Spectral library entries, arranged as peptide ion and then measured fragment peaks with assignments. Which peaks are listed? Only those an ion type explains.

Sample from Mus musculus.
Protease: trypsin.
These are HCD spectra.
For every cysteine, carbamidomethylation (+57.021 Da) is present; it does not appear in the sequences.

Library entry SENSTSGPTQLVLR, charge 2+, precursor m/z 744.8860
970.566; 1000 "y9"
883.536; 752 "y8"
826.514; 490 "y7"
1071.614; 439 "y10"
217.081; 354 "b2"
1158.647; 325 "y11"
175.119; 265 "y1"
189.087; 243 "a2"
288.203; 168 "y2"
202.082; 153 "int. NS"
331.125; 147 "b3"
500.354; 133 "y4"
1272.689; 129 "y12"
400.149; 95 "b4-H2O"
313.116; 92 "b3-H2O"
387.272; 90 "y3"
174.088; 68 "int. NS-CO"
628.413; 56 "y5"
Chance of being right: 0.99